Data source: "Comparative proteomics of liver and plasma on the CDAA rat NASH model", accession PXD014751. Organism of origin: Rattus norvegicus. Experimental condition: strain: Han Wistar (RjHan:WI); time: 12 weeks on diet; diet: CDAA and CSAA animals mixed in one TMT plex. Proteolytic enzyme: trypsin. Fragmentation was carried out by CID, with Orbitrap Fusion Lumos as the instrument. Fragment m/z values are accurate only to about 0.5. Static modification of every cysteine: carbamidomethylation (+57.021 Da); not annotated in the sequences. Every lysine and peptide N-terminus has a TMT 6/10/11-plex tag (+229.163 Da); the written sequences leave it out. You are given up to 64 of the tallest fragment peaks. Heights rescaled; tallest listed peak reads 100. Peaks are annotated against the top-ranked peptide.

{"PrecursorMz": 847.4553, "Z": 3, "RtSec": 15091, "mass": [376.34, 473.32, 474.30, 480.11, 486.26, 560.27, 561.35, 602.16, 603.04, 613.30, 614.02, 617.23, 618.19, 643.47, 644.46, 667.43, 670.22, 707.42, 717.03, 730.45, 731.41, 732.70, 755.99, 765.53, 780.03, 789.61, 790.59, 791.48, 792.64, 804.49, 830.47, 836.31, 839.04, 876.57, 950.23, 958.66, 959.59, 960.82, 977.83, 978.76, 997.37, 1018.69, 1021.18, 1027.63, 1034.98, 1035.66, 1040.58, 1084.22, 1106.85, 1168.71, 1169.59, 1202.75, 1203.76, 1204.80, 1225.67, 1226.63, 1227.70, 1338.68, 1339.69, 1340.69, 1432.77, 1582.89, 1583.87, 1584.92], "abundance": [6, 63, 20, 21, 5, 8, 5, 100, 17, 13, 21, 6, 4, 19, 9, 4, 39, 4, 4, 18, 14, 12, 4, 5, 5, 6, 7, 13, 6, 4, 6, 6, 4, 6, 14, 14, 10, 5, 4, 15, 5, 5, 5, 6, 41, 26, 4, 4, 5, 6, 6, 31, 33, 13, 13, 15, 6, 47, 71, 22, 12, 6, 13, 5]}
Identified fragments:
y1: 376.34
y2: 473.32
y4: 643.47
y5: 790.59
y7: 958.66
y7^2: 480.11
y9: 1202.75
y9^2: 602.16
b7: 1168.71
b8: 1225.67
b8^2: 613.30
b9: 1338.68
b9^2: 670.22
b11: 1582.89
b16^2: 1034.98
y2 13C: 474.30
y4 13C: 644.46
y7 13C: 959.59
b7 13C: 1169.59
Peptide: PDYTWFEGIPFPAFGIPK
How sure: good, 90%
Alternatives: -
PTMs: only the fixed ones
Chemical formula: C121[13C]8H180N22[15N]2O29
Precursor error: -4.6 ppm
Intensity explained: 50%
Residues whose order the peaks leave open: P1-E7, P10-F11, P12-A13, G15-I16